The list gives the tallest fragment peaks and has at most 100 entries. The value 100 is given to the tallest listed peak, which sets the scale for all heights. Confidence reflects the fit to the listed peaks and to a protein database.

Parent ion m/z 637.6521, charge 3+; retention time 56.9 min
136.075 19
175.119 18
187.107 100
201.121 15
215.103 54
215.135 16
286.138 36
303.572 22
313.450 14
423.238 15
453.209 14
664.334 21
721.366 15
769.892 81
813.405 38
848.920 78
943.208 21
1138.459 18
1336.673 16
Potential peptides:
1. DVASPNWNVLPEEERR: 0.90
Modified residues: none; Molecular formula: C82H127N25O28; Calculated mass: 1909.9282 Da; Precursor mass error: +3.3 ppm; Bonds covered: 6 of 15; Protein match: Tubulin-specific chaperone C (TBCC, Q3SZE9); Organism: Bos taurus; Precursor neutral mass: 1909.934 Da; Stretches of unproven order: D1-V2, W7-R15
Explained peaks:
y1: 175.119
y10^2: 664.334
y11^2: 721.366
y12^2: 769.892
y13^2: 813.405
y14^2: 848.920
b2: 215.103
b3: 286.138
a2: 187.107

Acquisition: Biological source: Bos taurus. The protease used was trypsin. The instrument was Q Exactive HF.